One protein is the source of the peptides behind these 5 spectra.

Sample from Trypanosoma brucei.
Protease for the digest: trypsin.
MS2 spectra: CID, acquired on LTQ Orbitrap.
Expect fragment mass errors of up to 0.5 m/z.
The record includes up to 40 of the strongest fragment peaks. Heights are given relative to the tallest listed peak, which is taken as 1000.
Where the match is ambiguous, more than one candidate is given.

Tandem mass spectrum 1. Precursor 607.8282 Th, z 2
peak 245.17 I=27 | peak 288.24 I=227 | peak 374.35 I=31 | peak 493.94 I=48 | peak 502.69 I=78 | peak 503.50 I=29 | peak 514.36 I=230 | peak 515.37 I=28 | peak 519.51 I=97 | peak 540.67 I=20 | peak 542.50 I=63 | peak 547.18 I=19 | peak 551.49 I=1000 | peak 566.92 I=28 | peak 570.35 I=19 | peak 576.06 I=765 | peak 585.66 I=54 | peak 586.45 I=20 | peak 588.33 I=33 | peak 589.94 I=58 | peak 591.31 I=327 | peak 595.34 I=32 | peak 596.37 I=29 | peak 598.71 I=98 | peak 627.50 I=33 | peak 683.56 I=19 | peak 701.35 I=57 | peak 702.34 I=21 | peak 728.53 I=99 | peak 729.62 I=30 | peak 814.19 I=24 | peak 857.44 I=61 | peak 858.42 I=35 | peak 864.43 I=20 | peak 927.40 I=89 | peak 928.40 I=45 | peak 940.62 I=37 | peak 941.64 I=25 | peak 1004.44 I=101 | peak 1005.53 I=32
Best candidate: IPM(ox)ETLPEIR
How sure: firm
Assignments: 288.24 y2; 514.36 y4; 515.37 y4 13C; 551.49 y9^2; 570.35 b5-18; 588.33 b5; 598.71 precursor-18^2; 627.50 y5; 701.35 b6; 702.34 b6 13C; 728.53 y6; 729.62 y6 13C; 857.44 y7; 858.42 y7 13C; 927.40 b8; 928.40 b8 13C; 1004.44 y8; 1005.53 y8 13C

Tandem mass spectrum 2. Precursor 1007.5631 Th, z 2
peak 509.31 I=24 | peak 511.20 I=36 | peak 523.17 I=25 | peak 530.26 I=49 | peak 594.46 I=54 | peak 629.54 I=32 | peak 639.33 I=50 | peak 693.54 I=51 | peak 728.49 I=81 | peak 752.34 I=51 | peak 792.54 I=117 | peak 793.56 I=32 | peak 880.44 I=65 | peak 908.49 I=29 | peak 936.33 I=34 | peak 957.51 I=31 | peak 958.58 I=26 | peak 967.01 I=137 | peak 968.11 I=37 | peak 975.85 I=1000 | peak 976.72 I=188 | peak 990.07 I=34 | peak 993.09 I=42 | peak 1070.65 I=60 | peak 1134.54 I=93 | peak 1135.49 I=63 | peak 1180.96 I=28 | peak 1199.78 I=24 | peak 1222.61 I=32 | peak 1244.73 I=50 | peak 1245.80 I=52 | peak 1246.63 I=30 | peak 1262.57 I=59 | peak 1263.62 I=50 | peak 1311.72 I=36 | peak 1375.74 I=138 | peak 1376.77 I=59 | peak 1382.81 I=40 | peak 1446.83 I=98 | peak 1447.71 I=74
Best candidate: AALQAIALQLNDVVGSM(ox)KR
How sure: firm
Assignments: 511.20 y9^2; 594.46 y5; 639.33 b7; 693.54 y6; 752.34 b8; 792.54 y7; 793.56 y7 13C; 880.44 b9; 1134.54 y10; 1135.49 y10 13C; 1222.61 b12; 1244.73 y11-18; 1262.57 y11; 1263.62 y11 13C; 1375.74 y12; 1376.77 y12 13C; 1446.83 y13; 1447.71 y13 13C

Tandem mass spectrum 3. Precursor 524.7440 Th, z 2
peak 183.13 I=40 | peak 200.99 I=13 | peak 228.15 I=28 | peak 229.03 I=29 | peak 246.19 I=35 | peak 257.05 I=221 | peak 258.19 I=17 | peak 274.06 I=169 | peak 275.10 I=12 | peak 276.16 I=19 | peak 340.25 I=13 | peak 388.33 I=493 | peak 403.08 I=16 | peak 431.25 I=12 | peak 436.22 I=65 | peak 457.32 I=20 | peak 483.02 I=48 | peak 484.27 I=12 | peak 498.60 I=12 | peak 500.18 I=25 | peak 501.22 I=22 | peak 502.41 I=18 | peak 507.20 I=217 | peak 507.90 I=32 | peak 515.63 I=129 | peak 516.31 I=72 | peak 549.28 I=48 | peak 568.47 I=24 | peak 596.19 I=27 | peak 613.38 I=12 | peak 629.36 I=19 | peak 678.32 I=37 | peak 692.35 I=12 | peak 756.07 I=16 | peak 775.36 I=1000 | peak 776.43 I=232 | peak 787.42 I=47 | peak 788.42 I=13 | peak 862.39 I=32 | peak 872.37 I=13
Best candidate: WSPELC(cam)EK
How sure: firm
Assignments: 246.19 a2; 257.05 b2-17; 274.06 b2; 276.16 y2; 388.33 y6^2; 436.22 y3; 500.18 b4; 515.63 precursor-18^2; 549.28 y4; 678.32 y5; 775.36 y6; 776.43 y6 13C; 862.39 y7

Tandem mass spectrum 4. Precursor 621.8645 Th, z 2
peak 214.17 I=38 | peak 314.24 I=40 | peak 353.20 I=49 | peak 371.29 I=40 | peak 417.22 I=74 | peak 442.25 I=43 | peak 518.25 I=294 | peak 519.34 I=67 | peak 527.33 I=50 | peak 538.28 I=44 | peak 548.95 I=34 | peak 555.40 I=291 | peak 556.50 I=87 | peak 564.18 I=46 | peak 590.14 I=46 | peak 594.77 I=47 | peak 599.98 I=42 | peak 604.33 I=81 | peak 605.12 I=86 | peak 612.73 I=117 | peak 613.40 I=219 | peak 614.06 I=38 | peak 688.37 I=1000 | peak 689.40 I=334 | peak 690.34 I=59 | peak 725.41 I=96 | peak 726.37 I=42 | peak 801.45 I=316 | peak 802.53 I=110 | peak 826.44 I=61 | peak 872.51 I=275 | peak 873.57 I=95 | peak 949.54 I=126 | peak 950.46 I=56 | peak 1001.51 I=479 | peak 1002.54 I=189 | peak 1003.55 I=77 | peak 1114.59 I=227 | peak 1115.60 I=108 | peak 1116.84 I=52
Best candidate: KIEAIGITNQR
How sure: firm
Assignments: 214.17 a2; 353.20 b3-18; 371.29 b3; 417.22 y3; 442.25 b4; 518.25 y4; 519.34 y4 13C; 527.33 a5; 538.28 b5-17; 548.95 y10-18^2; 555.40 b5; 556.50 b5 13C; 612.73 precursor-18^2; 688.37 y6; 689.40 y6 13C; 725.41 b7; 726.37 b7 13C; 801.45 y7; 802.53 y7 13C; 826.44 b8; 872.51 y8; 873.57 y8 13C; 1001.51 y9; 1002.54 y9 13C; 1114.59 y10; 1115.60 y10 13C

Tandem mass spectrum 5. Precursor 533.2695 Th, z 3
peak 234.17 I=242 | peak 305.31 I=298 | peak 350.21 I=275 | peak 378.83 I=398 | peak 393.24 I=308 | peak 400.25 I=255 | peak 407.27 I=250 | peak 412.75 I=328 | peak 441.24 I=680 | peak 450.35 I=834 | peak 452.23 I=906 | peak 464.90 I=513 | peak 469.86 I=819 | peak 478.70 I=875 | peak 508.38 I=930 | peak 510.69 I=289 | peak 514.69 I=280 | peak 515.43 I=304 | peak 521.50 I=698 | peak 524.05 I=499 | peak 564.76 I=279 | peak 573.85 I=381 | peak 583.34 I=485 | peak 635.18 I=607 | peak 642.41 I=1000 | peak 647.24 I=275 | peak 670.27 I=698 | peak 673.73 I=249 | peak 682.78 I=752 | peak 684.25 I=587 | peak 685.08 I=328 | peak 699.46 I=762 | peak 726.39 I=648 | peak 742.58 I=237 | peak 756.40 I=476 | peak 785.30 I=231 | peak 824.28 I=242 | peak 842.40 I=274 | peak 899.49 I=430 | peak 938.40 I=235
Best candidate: KVTAELGGGDSMFASK
How sure: firm
Assignments: 234.17 y2; 305.31 y3; 350.21 b7^2; 378.83 b8^2; 393.24 y7^2; 400.25 b4; 407.27 b9^2; 450.35 y9^2; 452.23 y4; 464.90 b10^2; 478.70 y10^2; 508.38 b11^2; 564.76 b12-18^2; 573.85 b12^2; 583.34 y5; 635.18 y13^2; 642.41 b6; 647.24 b13^2; 670.27 y6; 682.78 b14^2; 699.46 b7; 726.39 b15^2; 756.40 b8; 785.30 y7; 842.40 y8; 899.49 y9; 938.40 y10-18

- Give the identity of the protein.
  Glycerol kinase, glycosomal (GK, Q9NJP9).

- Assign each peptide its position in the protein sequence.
  KIEAIGITNQR (74-84), KVTAELGGGDSMFASK (115-130), WSPELCEK (203-210), IPMETLPEIR (213-222), AALQAIALQLNDVVGSMKR (390-408).

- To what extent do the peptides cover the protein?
  covered=64; length=512 residues; coverage=12%